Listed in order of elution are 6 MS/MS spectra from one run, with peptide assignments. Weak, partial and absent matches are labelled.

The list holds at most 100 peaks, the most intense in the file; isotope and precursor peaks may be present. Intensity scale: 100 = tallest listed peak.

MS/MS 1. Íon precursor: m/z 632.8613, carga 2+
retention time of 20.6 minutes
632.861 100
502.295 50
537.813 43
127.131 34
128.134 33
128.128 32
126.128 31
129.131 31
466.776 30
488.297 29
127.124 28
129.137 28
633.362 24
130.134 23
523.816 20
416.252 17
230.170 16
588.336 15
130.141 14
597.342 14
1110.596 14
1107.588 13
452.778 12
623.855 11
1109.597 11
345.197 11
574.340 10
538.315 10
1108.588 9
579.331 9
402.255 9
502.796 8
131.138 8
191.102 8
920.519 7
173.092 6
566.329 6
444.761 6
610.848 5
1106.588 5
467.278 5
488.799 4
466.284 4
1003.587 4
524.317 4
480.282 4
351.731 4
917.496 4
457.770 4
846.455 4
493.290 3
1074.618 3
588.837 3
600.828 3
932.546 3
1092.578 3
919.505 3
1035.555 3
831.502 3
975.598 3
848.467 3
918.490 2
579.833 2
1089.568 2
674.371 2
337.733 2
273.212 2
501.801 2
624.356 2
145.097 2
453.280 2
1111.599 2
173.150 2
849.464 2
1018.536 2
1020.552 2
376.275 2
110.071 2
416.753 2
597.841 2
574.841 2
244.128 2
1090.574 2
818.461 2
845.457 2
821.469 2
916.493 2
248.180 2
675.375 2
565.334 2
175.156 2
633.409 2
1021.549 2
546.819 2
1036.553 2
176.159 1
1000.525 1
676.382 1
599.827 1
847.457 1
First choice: [TMT6plex]-DK[TMT6plex]ETAATA, 85%
Modifications: a TMT 6/10/11-plex tag on the N-terminus and a TMT 6/10/11-plex tag on K2
Intensity explained: 69%
Measured neutral mass: 1263.708 Da
Peak identities:
  126.128 tag reporter
  127.124 tag reporter
  127.131 tag reporter
  128.128 tag reporter
  128.134 tag reporter
  129.131 tag reporter
  129.137 tag reporter
  130.134 tag reporter
  130.141 tag reporter
  131.138 tag reporter
  173.092 y(2)-18
  191.102 y(2)
  230.170 whole tag
  244.128 y(3)-18
  345.197 b(1)
  457.770 b(4)-18^2
  466.776 b(4)^2
  467.278 b(4)^2 M+1
  493.290 b(5)-18^2
  502.295 b(5)^2
  502.796 b(5)^2 M+1
  537.813 b(6)^2
  538.315 b(6)^2 M+1
  579.331 b(7)-18^2
  579.833 b(7)-18^2 M+1
  588.336 b(7)^2
  588.837 b(7)^2 M+1
  623.855 p-18^2
  624.356 p-18^2 M+1
  632.861 p^2
  633.362 p^2 M+1
  831.502 b(3)
  920.519 y(7)
  932.546 b(4)
  1003.587 b(5)
  1074.618 b(6)

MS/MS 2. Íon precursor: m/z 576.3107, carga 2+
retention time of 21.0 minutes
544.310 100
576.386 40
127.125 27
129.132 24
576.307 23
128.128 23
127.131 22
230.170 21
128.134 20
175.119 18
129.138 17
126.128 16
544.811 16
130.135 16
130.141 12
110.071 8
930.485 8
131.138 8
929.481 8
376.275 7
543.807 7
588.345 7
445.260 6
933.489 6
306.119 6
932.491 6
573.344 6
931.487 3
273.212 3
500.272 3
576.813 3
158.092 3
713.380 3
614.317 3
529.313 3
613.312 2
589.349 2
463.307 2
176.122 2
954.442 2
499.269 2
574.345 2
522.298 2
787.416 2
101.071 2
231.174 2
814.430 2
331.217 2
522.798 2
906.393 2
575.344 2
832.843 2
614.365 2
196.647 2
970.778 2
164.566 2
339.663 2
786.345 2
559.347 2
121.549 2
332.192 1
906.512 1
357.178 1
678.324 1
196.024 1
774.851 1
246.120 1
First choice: unassigned
Measured neutral mass: 1150.607 Da

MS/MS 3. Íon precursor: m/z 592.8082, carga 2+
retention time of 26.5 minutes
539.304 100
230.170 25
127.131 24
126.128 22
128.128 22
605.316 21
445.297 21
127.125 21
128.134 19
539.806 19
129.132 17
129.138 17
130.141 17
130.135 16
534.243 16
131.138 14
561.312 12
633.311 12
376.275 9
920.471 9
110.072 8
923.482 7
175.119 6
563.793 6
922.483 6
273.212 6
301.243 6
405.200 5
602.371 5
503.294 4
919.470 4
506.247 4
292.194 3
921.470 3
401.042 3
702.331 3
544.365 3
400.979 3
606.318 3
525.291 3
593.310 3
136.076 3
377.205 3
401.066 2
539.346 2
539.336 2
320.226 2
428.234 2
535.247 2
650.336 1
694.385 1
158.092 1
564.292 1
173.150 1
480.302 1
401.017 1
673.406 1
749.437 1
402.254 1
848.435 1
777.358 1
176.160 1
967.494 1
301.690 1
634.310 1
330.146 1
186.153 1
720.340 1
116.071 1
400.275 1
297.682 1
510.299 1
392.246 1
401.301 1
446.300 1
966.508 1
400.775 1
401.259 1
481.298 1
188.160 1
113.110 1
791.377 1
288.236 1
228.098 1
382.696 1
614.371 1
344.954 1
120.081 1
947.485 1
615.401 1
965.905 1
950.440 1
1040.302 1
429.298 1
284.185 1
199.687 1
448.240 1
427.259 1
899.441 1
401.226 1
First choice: unassigned
Measured neutral mass: 1183.602 Da

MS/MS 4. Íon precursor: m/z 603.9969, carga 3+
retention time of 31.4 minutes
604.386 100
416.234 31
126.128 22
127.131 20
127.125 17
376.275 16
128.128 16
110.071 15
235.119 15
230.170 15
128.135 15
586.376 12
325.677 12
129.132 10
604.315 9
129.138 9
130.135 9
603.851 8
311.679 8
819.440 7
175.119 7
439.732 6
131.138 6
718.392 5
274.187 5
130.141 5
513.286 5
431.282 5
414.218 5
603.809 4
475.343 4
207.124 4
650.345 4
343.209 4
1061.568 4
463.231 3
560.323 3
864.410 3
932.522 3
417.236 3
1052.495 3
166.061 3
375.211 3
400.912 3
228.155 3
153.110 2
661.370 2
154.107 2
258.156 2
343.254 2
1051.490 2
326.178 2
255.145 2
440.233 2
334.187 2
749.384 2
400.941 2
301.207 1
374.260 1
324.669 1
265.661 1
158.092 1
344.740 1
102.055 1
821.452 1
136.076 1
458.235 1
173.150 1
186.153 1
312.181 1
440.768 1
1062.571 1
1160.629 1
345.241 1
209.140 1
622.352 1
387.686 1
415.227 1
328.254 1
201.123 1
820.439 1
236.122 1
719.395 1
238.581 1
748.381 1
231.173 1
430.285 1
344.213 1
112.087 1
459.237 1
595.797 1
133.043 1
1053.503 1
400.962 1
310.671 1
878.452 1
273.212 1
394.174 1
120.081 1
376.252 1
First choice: none found
Measured neutral mass: 1808.969 Da

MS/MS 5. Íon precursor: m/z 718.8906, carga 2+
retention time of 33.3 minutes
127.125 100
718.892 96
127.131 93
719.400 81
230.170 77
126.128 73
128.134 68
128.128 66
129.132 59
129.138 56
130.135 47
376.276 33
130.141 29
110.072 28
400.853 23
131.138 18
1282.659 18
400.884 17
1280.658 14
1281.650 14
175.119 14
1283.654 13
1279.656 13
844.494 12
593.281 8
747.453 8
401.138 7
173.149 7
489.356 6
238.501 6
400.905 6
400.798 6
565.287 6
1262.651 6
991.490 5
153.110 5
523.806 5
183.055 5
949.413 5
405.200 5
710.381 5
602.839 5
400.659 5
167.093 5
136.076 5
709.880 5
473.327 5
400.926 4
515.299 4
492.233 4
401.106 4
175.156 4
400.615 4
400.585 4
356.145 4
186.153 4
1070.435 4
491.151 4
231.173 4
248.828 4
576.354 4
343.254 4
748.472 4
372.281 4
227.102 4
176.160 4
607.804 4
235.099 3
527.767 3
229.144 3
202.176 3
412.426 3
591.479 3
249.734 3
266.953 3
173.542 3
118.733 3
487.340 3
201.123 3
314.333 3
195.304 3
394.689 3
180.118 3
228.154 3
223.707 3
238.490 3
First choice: unassigned
Measured neutral mass: 1435.767 Da

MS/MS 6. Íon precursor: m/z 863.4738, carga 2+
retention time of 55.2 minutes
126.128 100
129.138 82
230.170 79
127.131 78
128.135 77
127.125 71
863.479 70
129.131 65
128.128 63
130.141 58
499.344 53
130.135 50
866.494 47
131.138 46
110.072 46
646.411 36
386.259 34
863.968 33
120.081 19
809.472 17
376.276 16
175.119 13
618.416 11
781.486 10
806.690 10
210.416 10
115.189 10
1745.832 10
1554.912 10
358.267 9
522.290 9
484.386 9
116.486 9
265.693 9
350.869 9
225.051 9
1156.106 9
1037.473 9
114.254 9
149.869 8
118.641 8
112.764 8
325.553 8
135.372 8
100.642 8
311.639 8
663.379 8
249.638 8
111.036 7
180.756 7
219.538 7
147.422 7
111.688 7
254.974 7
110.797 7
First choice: unknown
Measured neutral mass: 1724.933 Da

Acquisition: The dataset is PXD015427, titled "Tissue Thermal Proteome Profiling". Source organism: Rattus norvegicus. Cleaved with trypsin. Mass spectrometer Q Exactive, fragmentation HCD.